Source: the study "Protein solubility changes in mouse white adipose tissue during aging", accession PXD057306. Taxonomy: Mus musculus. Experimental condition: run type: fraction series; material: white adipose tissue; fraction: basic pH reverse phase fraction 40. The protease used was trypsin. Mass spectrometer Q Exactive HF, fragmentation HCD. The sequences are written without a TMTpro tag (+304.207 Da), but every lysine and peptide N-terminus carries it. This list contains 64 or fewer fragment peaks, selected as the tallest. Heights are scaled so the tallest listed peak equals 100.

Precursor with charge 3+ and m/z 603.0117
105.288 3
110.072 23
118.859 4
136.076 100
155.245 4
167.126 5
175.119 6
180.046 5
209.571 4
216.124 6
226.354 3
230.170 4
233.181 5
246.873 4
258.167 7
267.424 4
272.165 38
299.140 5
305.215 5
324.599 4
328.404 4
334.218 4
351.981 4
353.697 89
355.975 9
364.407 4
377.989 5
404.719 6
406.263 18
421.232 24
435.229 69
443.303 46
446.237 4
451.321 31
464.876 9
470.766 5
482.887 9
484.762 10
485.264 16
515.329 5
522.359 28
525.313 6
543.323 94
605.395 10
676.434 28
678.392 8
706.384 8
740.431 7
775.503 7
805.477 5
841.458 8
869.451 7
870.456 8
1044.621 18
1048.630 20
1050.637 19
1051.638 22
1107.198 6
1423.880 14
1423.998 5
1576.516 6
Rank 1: THYYVVAM[Oxidation]AK - 0.99
Modifications: oxidation on M8
Molecular formula: C71[13C]14H133N15[15N]4O21S
Theoretical neutral mass: 1805.9995 Da
Precursor mass error: +7.6 ppm
Backbone bonds with an ion: 8 of 9
From protein: Inhibitor of carbonic anhydrase (Inhca, Q9DBD0)
Species: Mus musculus
Residues the ladder does not order: A7-M8
Fragment annotation: {"136.08": "Imm-Y", "543.32": "b2", "353.70": "b3(2+)", "435.23": "b4(2+)", "272.17": "b2(2+)", "451.32": "y1", "676.43": "y4-64", "522.36": "y2", "110.07": "Imm-H", "406.26": "b1", "605.40": "y3-64", "484.76": "b5(2+)", "678.39": "a3", "706.38": "b3", "841.46": "a4", "775.50": "y5-64", "740.43": "y4", "869.45": "b4", "525.31": "b2-18", "515.33": "a2", "305.22": "intact tag"}